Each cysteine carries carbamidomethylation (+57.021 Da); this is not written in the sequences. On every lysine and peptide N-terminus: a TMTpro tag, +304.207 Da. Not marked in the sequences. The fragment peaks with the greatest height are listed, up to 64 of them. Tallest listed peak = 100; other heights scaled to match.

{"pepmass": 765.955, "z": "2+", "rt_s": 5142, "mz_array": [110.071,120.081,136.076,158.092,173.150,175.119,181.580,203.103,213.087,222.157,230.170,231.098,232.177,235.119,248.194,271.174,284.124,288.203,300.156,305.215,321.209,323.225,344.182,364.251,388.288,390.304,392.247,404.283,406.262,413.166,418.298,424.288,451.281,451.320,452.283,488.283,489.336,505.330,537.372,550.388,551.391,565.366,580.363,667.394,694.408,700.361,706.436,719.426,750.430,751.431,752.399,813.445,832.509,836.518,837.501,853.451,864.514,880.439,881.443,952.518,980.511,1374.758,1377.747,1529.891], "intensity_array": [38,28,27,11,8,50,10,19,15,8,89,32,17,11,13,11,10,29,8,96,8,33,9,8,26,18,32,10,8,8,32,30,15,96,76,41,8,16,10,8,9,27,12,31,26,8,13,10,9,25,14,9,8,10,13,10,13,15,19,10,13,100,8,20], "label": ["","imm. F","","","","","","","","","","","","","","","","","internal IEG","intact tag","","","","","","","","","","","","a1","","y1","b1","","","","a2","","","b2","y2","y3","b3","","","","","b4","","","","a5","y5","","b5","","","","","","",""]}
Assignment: FIEGISEK - confident
Molecular formula: C58[13C]14H117N11[15N]4O20
Monoisotopic mass: 1529.8950 Da
Share of listed intensity explained: 34%
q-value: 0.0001
Protein match: RNA cytidine acetyltransferase (Nat10, Q8K224)
Residues: 267-274
Species: Mus musculus
Neutral mass: 1529.895 Da
Order taken from the database: none
Probably mixed in: LATELPDAELR (2+), giving y1 = 175.119; y2 = 288.203; y4 = 488.283; b2 = 489.336; y6 = 700.361; b4 = 719.426; y7 = 813.445; b5 = 832.509

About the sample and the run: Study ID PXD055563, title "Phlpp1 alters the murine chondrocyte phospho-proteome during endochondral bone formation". The sample was prepared from Mus musculus. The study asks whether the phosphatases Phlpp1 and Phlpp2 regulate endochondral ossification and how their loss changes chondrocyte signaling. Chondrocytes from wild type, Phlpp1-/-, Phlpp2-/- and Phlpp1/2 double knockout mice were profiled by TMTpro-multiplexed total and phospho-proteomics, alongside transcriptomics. The sample: material: chondrocytes; extract: total protein (unenriched); fraction: 08. The peptides result from digestion with trypsin. Acquisition instrument: Orbitrap Fusion Lumos.